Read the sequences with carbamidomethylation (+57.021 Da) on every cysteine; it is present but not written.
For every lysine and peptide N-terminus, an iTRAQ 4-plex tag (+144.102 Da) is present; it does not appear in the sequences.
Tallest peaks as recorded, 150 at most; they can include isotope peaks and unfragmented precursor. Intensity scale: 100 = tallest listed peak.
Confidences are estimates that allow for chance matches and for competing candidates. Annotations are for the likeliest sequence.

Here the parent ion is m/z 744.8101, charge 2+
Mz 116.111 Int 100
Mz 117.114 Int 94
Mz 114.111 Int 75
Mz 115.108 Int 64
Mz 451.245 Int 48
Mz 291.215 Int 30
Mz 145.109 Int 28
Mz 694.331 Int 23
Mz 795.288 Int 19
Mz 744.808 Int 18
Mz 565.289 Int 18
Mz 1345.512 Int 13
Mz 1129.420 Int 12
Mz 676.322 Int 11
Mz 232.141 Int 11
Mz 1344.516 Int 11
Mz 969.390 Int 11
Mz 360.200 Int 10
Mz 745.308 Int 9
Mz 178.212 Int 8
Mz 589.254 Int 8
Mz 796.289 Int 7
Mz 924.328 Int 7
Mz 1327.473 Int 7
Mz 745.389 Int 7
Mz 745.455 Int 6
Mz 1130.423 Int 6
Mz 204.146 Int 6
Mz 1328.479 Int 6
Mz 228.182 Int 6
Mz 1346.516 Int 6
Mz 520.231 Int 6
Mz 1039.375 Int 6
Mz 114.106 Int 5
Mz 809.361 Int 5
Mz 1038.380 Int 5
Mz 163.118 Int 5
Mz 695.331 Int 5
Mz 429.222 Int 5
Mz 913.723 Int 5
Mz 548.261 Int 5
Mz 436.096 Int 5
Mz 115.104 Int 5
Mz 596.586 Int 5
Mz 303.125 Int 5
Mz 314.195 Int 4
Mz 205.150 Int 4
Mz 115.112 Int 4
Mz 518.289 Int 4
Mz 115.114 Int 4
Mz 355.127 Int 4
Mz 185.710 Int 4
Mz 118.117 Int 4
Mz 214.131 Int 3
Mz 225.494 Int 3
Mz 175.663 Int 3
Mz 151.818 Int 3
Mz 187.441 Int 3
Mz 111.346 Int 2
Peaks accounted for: 114.106 (reporter ion) | 114.111 (reporter ion) | 115.104 (reporter ion) | 115.108 (reporter ion) | 115.112 (reporter ion) | 115.114 (reporter ion) | 116.111 (reporter ion) | 117.114 (reporter ion) | 118.117 (reporter ion isotope) | 145.109 (tag ion) | 204.146 (a1+) | 232.141 (b1+) | 291.215 (y1+) | 360.200 (b2+) | 436.096 (internal CCD) | 451.245 (y2+) | 520.231 (b3+) | 548.261 (y3-NH3+) | 565.289 (y3+) | 676.322 (y4-H2O+) | 694.331 (y4+) | 695.331 (y4+ isotope) | 744.808 (precursor++) | 745.308 (precursor++ isotope) | 795.288 (b5+) | 796.289 (b5+ isotope) | 809.361 (y5+) | 924.328 (b6+) | 969.390 (y6+) | 1038.380 (b7+) | 1039.375 (b7+ isotope) | 1129.420 (y7+) | 1130.423 (y7+ isotope)
Peptide: SQCCDENCK (99%)
Chemical formula: C50[13C]6H93N17[15N]2O22S3
Monoisotopic mass: 1487.6047 Da
Share of listed intensity explained: 82%
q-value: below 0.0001
Protein: Disintegrin and metalloproteinase domain-containing protein 1b (Adam1b, Q8R534)
Taxon: Mus musculus
Order taken from the database: none

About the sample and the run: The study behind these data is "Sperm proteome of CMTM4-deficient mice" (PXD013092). Species of origin: Mus musculus. Conditions of this sample: material: sperm; itraq mix: Cmtm4 knockout and wild type. Digest: trypsin. Spectra from Q Exactive.